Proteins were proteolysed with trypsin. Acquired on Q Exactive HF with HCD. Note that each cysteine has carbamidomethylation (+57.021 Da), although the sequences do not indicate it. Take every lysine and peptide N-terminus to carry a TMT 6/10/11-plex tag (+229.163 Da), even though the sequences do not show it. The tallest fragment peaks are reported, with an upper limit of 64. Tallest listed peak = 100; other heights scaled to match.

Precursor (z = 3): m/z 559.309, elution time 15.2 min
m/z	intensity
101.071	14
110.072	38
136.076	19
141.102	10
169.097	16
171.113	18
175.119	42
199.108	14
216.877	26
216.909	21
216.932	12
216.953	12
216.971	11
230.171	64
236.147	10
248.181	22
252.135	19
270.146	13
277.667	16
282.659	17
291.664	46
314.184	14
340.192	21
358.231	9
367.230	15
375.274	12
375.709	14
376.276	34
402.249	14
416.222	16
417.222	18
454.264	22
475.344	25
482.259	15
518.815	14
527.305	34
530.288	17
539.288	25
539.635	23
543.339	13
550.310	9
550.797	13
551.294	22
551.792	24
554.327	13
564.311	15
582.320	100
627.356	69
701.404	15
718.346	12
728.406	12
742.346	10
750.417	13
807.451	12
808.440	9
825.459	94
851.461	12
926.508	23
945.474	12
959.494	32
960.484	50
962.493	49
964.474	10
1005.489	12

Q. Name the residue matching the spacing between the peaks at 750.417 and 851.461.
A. The observed gap, 101.044, agrees with the residue mass of threonine (T), 101.048.

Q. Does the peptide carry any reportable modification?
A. The answer is no.

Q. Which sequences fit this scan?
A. HSQPATPTPLQNR
Match confidence: 99%

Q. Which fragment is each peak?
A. immonium Q at 101.071, immonium H at 110.072, internal-PA-CO at 141.102, internal-PA at 169.097, internal-TP-CO at 171.113, y1 at 175.119, internal-TP at 199.108, tag ion at 230.171, internal-PAT-H2O at 252.135, internal-PAT at 270.146, b3-H2O²⁺ at 282.659, b3²⁺ at 291.664, y5²⁺ at 314.184, b4²⁺ at 340.192, b1 at 367.230, b5²⁺ at 375.709, y3 at 417.222, b2 at 454.264, y10-NH3²⁺ at 539.288, a3 at 554.327, b3-H2O at 564.311, b3 at 582.320, y5 at 627.356, y6 at 728.406, b5 at 750.417, y7-H2O at 807.451, y7-NH3 at 808.440, y7 at 825.459, b6 at 851.461, y8 at 926.508